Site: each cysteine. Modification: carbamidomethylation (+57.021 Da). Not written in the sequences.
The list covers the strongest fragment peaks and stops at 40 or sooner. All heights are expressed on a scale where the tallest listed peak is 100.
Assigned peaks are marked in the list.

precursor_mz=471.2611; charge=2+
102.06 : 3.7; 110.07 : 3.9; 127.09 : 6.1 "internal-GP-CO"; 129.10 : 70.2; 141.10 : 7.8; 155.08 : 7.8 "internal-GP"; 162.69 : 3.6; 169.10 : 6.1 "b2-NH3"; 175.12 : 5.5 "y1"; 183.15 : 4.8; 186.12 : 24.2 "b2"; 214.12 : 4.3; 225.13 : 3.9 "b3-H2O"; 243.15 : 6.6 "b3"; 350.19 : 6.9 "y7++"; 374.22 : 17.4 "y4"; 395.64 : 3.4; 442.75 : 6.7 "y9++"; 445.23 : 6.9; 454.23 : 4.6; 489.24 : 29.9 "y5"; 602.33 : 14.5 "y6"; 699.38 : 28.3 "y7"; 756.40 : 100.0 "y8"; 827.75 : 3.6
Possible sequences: {"GKGPIDAAGR": "near certain"}
Modified residues: none; Calculated mass: 940.5090 Da; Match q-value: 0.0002; Species: Saccharomyces cerevisiae; Precursor neutral mass: 940.508 Da; Order not shown by the fragments: A7-G9

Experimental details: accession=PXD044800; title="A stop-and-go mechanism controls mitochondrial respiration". Sample species: Saccharomyces cerevisiae. Experimental condition: material: mitochondria. Protease: trypsin. Instrument = Orbitrap Exploris 480.